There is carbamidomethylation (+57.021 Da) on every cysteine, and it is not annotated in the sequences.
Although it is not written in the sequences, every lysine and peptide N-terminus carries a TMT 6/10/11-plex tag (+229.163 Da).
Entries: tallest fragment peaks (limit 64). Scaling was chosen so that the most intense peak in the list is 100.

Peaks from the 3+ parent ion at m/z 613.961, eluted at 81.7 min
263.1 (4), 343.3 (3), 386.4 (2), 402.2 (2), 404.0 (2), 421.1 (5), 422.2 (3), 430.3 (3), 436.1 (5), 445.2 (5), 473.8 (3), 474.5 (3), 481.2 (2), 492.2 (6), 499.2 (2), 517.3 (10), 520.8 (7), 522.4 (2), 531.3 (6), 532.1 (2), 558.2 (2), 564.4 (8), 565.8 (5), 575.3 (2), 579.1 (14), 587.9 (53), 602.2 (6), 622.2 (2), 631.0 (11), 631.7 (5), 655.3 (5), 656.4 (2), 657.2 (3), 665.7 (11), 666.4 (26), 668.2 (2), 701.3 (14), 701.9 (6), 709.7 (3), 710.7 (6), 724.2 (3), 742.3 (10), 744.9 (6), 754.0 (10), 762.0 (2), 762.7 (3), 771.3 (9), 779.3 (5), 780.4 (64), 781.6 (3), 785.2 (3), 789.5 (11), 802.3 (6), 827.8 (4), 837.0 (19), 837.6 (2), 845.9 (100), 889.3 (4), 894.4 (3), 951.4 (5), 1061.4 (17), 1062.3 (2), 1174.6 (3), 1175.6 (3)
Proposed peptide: YFDSFGDLSSASAIM (0.99)
Modified residues: only the fixed ones
Molecular formula: C80[13C]4H123N16[15N]O27S
Share of listed intensity explained: 65%
Bond coverage: 11 of 14
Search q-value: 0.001
Specificity: one end was not made by the enzyme
Residues whose order the peaks leave open: Y1-D3
Labelled peaks: [(263.1, "y2"), (421.1, "y4"), (492.2, "y5"), (779.3, "y8"), (894.4, "y9"), (951.4, "y10"), (655.3, "b3"), (742.3, "b4"), (889.3, "b5"), (1061.4, "b7"), (531.3, "b7(2+)"), (1174.6, "b8"), (587.9, "b8(2+)"), (754.0, "b12(2+)"), (789.5, "b13(2+)"), (845.9, "b14(2+)"), (665.7, "b10-H2O(2+)"), (701.3, "b11-H2O(2+)"), (780.4, "b13-H2O(2+)"), (837.0, "b14-H2O(2+)"), (656.4, "b3 isotope"), (1062.3, "b7 isotope"), (1175.6, "b8 isotope")]

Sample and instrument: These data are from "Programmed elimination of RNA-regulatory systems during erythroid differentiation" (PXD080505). Species in the dataset: Homo sapiens and Mus musculus. The study asks how the CTLH (GID) ubiquitin ligase complex, directed by YPEL5, eliminates RNA-regulatory proteins during late erythropoiesis. These runs are the 12 basic reversed-phase fractions of one TMT-multiplexed proteomics experiment on sorted blood reticulocytes, apparently comparing mice deficient in UBE2H or MAEA (CTLH pathway components) with controls. The peptides result from digestion with trypsin. Ion dissociation was performed by CID. Fragment m/z values are accurate only to about 0.5.